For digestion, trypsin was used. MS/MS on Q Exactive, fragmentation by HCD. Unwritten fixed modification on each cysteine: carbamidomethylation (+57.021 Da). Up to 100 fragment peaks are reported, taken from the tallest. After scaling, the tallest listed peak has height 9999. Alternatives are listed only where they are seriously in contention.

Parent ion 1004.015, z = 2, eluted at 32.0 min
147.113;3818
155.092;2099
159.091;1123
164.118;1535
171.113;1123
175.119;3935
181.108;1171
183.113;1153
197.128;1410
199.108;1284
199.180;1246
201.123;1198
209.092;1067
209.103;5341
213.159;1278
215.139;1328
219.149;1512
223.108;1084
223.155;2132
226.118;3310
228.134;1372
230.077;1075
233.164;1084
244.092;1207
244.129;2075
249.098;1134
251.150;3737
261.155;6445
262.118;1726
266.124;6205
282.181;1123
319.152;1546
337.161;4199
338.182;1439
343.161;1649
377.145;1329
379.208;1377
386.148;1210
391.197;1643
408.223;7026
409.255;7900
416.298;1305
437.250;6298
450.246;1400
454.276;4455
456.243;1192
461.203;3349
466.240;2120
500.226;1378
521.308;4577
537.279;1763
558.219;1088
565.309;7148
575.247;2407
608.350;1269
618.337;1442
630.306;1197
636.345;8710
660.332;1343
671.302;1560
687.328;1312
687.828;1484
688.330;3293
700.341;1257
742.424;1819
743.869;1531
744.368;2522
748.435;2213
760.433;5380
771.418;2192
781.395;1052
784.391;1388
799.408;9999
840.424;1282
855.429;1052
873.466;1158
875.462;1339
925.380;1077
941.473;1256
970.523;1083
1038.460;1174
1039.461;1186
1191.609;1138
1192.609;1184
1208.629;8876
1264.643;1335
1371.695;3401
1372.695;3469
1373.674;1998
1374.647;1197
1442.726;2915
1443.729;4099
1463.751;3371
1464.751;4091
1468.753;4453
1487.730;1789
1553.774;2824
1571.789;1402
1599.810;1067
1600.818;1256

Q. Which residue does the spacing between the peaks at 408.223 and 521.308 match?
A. A gap of 113.085 fits leucine or isoleucine (L/I), residue mass 113.084.

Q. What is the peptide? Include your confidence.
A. VSLHQAYPTFDNLLFNK
ID confidence: very likely
Not ruled out: none found

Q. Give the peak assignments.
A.
147.11: y1
261.16: y2
408.22: y3
521.31: y4
748.44: y6
1208.63: y10
1371.70: y11
1442.73: y12
437.25: b4
565.31: b5
636.35: b6
799.41: b7
630.31: b11²⁺
687.33: b12²⁺
743.87: b13²⁺
1599.81: b14
244.13: y2-NH3
391.20: y3-NH3
1191.61: y10-NH3
1553.77: y13-NH3
282.18: b3-H2O
618.34: b6-H2O
781.40: b7-H2O
409.26: a4
608.35: a6
771.42: a7
337.16: internal HQA
338.18: internal SLH
343.16: internal DNL
377.15: internal FDN
379.21: internal LHQ
450.25: internal LHQA
456.24: internal DNLL
461.20: internal PTFD
466.24: internal SLHQ
500.23: internal HQAY
575.25: internal PTFDN
688.33: internal PTFDNL
687.83: b12²⁺+i
744.37: b13²⁺+i
1192.61: y10-NH3+i
1372.70: y11+i
1443.73: y12+i
1600.82: b14+i

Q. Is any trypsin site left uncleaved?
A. No.

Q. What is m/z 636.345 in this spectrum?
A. At m/z 636.345: b6, corresponding to the first 6 residues (VSLHQA), charge 1+.